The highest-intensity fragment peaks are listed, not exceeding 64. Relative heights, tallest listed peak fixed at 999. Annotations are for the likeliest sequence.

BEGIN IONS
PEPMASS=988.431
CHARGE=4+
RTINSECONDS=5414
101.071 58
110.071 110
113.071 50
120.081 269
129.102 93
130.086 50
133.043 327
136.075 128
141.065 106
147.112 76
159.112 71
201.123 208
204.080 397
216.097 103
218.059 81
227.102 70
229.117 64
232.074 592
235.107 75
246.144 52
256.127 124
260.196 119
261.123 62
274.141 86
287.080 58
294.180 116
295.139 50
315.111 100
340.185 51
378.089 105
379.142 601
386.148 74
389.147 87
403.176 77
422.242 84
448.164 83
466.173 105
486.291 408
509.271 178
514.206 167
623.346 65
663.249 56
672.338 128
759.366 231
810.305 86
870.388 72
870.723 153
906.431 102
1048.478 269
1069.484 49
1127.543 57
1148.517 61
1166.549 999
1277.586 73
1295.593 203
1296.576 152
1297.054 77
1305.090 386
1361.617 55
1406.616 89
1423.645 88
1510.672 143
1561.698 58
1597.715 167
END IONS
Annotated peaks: 147.112 (y(1) +K), 260.196 (y(2) +L), 486.291 (y(4) +PE), 623.346 (y(5) +H), 1127.543 (y(10)), 1048.478 (y(18)^2), 1305.090 (y(23)^2), 870.388 (y(23)^3), 1361.617 (y(24)^2 +L), 229.117 (b(2) +DL), 389.147 (b(3) +C[Carbamidomethyl]), 129.102 (y(1)-H2O), 130.086 (y(1)-NH3), 1296.576 (y(23)-NH3^2), 201.123 (a(2)), 315.111 (PGC[Carbamidomethyl] internal), 340.185 (PEL internal), 378.089 (C[Carbamidomethyl]GC[Carbamidomethyl] internal), 386.148 (PGC[Carbamidomethyl]A internal), 514.206 (PGC[Carbamidomethyl]AQ internal), 101.071 (imm(Q)), 110.071 (imm(H)), 120.081 (imm(F)), 133.043 (imm(C(cam))), 136.075 (imm(Y)), 870.723 (y(23)^3 iso1)
Assignment: DLC[Carbamidomethyl]GC[Carbamidomethyl]YSVSSVLPGC[Carbamidomethyl]AQPWNHGETFTC[Carbamidomethyl]TAAHPELK at M+1
Estimated confidence: 65%
Could also be: DLC[Carbamidomethyl]GC[Carbamidomethyl]YSVSSVLPGC[Carbamidomethyl]AQ[Deamidated]PWNHGETFTC[Carbamidomethyl]TAAHPELK [5%]
A deamidated peptide is hard to tell from a heavier isotope of the unmodified one.
Measured neutral mass: 3949.695 Da (M+1 peak)

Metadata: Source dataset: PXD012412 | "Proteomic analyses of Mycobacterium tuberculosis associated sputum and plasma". The study's record names Mycobacterium tuberculosis and Homo sapiens. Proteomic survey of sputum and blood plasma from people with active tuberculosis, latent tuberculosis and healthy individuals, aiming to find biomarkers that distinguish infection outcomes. Peptides were generated by digestion with trypsin. Run on Q Exactive, fragmented with HCD.